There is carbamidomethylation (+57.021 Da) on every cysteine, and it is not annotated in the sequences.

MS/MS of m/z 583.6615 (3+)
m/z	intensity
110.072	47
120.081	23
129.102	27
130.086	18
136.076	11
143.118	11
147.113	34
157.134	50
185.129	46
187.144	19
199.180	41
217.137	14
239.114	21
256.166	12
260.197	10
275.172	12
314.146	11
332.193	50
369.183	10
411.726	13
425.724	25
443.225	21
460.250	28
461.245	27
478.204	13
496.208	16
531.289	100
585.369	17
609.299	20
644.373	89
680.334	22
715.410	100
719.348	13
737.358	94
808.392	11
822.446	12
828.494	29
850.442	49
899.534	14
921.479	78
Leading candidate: EAHSALAGLALAIAQGGAK
Probability correct: 0.99
Molecular formula: C76H129N23O24; Calculated mass: 1747.9581 Da; Intensity explained: 84%; Source protein: AAA+ ATPase domain-containing protein (CHLRE_17g747247v5, A0A2K3CS49); Precursor neutral mass: 1747.963 Da; Order taken from the database: E1-L6, G17-A18
Peak assignments: 715.410 = y8; 531.289 = y6; 737.358 = b8; 644.373 = y7; 921.479 = b10; 157.134 = internal-AL-CO; 332.193 = y4; 850.442 = b9; 110.072 = imm H; 185.129 = internal-AL; 147.113 = y1; 828.494 = y9; 460.250 = y5; 461.245 = b10 2+; 129.102 = y1-H2O; 425.724 = b9 2+; 680.334 = b7; 443.225 = y5-NH3; 609.299 = b6; 130.086 = y1-NH3; 899.534 = y10; 478.204 = b5-H2O; 719.348 = b8-H2O; 822.446 = a9; 256.166 = internal-ALA; 275.172 = y3; 314.146 = internal-AQGG; 369.183 = b8 2+

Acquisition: Organism of origin: Chlamydomonas reinhardtii. Cilia isolated by pH shock deciliation and sucrose gradient; RIPA lysis, acetone precipitation, reduction/alkylation, trypsin digestion in SDC; nano-LC C18 (EASY-nLC1200) on Q Exactive HF-X, DDA top 20 HCD; label-free quantification. Conditions of this sample: strain: 21gr (CC-1690, mt+); genotype: wild type; material: cilia. Digestion enzyme: trypsin. Fragmentation by HCD.